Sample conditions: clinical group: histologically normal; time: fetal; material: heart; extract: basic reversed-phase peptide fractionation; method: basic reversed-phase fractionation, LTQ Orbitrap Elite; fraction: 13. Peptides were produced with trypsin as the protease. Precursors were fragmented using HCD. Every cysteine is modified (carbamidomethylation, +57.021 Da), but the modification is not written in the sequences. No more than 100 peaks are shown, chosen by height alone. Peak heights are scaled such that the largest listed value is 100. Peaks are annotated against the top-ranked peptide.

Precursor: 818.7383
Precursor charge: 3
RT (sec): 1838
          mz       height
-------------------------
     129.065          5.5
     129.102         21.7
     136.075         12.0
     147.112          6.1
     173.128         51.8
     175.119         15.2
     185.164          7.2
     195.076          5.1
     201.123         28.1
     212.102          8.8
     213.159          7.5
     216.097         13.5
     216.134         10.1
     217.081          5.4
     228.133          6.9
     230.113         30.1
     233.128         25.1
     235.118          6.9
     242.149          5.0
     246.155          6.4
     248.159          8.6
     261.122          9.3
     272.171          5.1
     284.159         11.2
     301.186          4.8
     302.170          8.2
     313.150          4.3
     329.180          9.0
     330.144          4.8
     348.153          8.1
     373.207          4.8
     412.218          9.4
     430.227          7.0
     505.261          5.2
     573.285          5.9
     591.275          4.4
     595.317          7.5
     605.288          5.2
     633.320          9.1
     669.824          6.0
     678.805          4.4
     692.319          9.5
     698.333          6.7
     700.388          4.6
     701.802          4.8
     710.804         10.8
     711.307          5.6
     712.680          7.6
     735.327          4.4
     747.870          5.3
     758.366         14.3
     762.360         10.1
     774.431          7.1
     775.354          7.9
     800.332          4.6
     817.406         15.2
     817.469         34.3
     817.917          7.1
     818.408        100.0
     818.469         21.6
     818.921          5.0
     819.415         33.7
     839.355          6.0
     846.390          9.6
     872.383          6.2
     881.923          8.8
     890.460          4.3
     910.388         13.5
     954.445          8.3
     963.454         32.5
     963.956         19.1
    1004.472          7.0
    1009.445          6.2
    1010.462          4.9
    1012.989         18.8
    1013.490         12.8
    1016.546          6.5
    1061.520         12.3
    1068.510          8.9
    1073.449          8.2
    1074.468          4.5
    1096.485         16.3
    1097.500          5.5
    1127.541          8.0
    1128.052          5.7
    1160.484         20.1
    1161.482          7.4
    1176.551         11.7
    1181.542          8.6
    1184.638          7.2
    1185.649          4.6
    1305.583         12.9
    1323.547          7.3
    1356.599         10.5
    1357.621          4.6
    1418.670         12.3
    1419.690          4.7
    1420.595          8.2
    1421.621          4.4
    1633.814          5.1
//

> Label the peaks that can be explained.
129.102 y1-H2O, 136.075 imm. Y, 147.112 y1, 173.128 a2, 201.123 b2, 248.159 y2, 284.159 b3-H2O, 302.170 b3, 329.180 int(TQV), 412.218 b4-H2O, 430.227 b4, 505.261 y4, 633.320 y5, 762.360 y6, 881.923 y15++, 890.460 y7, 954.445 y16-H2O++, 963.454 y16++, 963.956 y16++ isotope, 1004.472 y17-NH3++, 1012.989 y17++, 1013.490 y17++ isotope, 1061.520 y9, 1068.510 y18-NH3++, 1127.541 y19++, 1128.052 y19++ isotope, 1176.551 y10, 1305.583 y11, 1418.670 y12

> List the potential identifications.
SLTQVYESKLEDGNKEQEQTK
Posterior probability: 99%

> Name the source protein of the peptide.
Golgin subfamily A member 4 (GOLGA4, Q13439), residues 883 to 903.

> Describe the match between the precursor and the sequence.
Theoretical m/z = 818.7380, thus error = +0.4 ppm.

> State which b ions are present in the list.
b2, b3 and b4.

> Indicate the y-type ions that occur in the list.
y1, y2, y4, y5, y6, y7, y9, y10, y11, y12, y15, y16, y17 and y19.